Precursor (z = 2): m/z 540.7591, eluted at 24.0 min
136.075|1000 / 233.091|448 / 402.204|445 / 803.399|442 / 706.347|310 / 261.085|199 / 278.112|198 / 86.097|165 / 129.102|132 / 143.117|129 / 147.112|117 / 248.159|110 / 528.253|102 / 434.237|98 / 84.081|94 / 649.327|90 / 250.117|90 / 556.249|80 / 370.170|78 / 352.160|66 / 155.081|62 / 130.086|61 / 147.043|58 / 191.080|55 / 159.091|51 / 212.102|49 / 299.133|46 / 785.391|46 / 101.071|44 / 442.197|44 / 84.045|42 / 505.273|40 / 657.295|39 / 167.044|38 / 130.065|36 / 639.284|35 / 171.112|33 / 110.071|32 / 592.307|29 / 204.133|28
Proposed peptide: YNPGGSAWTK - 99%
Modifications: none | Elemental formula: C49H69N13O15 | Monoisotopic mass: 1079.5036 Da | Matched intensity: 73% | Cleavages seen: 8 of 9 | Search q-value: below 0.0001 | Source protein: Plant heme peroxidase family profile domain-containing protein (PHATRDRAFT_47395, B7G386) | Organism: Phaeodactylum tricornutum
Matched peaks: 147.112 is y1, 248.159 is y2, 434.237 is y3, 505.273 is y4, 592.307 is y5, 649.327 is y6, 706.347 is y7, 803.399 is y8, 402.204 is y8(2+), 278.112 is b2, 129.102 is y1-H2O, 130.086 is y1-NH3, 785.391 is y8-H2O, 261.085 is b2-NH3, 250.117 is a2, 155.081 is internal PG, 212.102 is internal NP, 299.133 is internal PGGS, 370.170 is internal PGGSA, 556.249 is internal PGGSAW, 84.081 is Imm-K-NH3, 136.075 is Imm-Y, 159.091 is Imm-W

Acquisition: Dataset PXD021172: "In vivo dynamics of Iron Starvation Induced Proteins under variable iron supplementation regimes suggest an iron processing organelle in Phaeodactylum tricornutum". The sample originates from Phaeodactylum tricornutum. The digestion used trypsin. Tandem mass spectra were obtained on Q Exactive Plus.